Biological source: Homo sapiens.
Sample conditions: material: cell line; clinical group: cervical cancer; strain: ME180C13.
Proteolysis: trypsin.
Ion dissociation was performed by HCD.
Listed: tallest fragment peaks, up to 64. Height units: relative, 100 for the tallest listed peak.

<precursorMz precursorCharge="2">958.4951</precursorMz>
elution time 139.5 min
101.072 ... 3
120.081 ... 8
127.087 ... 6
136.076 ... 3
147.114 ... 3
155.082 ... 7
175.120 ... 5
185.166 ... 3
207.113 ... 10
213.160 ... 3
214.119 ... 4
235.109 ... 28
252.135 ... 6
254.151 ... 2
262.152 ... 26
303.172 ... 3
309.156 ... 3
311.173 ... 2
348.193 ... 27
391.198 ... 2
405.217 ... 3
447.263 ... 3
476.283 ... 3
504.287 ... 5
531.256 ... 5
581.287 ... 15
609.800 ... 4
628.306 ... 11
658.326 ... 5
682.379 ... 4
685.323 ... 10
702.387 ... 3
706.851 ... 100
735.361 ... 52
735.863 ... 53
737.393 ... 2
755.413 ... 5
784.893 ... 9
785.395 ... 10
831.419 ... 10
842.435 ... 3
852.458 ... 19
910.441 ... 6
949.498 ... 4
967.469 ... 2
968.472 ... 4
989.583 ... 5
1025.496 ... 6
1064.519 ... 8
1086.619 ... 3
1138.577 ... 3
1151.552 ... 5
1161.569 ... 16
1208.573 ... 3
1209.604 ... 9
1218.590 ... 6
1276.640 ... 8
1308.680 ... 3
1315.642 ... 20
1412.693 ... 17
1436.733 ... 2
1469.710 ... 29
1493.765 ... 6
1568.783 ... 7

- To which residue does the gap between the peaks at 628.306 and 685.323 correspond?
  The interval measures 57.017 and matches glycine (G), residue mass 57.021.

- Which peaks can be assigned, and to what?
  175.120,y1
262.152,y2
531.256,y5
628.306,y6
685.323,y7
910.441,y9
967.469,y10
1064.519,y11
1161.569,y12
581.287,y12(2+)
1218.590,y13
609.800,y13(2+)
1315.642,y14
658.326,y14(2+)
1412.693,y15
706.851,y15(2+)
1469.710,y16
735.361,y16(2+)
1568.783,y17
784.893,y17(2+)
235.109,b2
348.193,b3
447.263,b4
504.287,b5
755.413,b8
852.458,b9
737.393,b8-H2O
207.113,a2
127.087,internal-GP-CO
155.082,internal-GP
185.166,internal-IV-CO
213.160,internal-IV
252.135,internal-GPP
254.151,internal-VGP
309.156,internal-GPPG
101.072,Q immonium
120.081,F immonium
735.863,y16(2+) M+1
785.395,y17(2+) M+1

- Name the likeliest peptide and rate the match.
  SFIVGPPGPPGPQGPPGDSR (99%)

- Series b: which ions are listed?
  b2, b3, b4, b5, b8 and b9.

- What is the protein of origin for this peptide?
  Collagen alpha-1(XVII) chain (COL17A1, Q9UMD9), residues 1261 to 1280.

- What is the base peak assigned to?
  You are looking at y15(2+) at m/z 706.851, which corresponds to the last 15 residues (PPGPPGPQGPPGDSR), charge 2+.

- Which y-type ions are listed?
  y1, y2, y5, y6, y7, y9, y10, y11, y12, y13, y14, y15, y16 and y17.